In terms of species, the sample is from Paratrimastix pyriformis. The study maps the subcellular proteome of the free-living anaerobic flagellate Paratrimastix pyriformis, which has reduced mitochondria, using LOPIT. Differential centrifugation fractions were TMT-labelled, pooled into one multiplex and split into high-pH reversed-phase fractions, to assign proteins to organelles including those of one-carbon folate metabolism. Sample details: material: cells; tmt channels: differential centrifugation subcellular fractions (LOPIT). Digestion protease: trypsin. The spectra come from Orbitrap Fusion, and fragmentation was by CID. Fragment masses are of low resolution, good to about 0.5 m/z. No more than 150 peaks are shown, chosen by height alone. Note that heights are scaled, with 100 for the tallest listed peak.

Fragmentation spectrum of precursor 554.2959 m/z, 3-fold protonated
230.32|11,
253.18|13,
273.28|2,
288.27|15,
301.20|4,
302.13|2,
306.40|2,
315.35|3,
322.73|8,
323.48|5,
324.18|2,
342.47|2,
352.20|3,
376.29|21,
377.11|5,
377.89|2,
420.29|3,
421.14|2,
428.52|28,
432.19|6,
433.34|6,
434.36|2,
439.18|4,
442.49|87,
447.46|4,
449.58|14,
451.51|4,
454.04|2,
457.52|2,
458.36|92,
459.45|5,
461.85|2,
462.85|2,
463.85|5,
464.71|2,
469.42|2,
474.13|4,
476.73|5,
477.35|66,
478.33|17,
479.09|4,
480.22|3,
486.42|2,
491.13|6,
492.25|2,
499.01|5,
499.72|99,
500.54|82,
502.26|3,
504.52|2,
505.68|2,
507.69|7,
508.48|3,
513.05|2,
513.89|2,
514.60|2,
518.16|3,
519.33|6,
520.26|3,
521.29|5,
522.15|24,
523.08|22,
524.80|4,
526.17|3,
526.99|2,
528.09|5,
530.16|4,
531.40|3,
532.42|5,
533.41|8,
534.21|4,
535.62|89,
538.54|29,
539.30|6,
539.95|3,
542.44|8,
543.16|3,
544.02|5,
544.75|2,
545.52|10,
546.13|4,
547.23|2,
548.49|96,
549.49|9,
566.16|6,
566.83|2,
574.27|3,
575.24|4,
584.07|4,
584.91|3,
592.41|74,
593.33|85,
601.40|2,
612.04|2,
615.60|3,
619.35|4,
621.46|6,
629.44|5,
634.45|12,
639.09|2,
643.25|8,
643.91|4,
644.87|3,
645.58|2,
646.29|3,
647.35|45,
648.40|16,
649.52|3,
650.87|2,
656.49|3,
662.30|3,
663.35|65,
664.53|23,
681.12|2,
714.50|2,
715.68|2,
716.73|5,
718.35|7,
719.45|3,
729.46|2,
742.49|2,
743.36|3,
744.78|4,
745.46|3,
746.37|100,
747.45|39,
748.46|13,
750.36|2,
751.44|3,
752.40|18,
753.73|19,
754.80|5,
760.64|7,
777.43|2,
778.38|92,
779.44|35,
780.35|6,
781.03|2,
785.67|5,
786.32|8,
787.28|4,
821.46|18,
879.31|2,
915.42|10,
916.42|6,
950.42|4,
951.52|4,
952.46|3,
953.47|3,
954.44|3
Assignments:
ion	m/z
y1	376.29
y2	477.35
y3	592.41
y4	663.35
y5	778.38
y6	915.42
y6^2+	458.36
b1	301.20
b2	432.19
b3	519.33
b4	647.35
b5	746.37
b6^2+	442.49
b7^2+	499.72
b8^2+	535.62
b10-18^2+	634.45
p-18^3+	548.49
y1 M+1	377.11
y2 M+1	478.33
b3 M+1	520.26
b4 M+1	648.40
y4 M+1	664.53
b5 M+1	747.45
y5 M+1	779.44
y6 M+1	916.42
Proposed sequence: [+229.1629]-AMSQVHDADTK[+229.1629]
Confidence in the match: 99%
Formula: C64[13C]8H119N17[15N]2O23S
Monoisotopic mass: 1659.8656 Da
Mass error: +0.2 ppm
Matched intensity: 58%
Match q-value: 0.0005
Protein match: L-type lectin-like domain-containing protein (PAPYR_3401, A0ABQ8URN2)
Position in protein: 390-400
Organism: Paratrimastix pyriformis
Precursor neutral mass: 1659.866 Da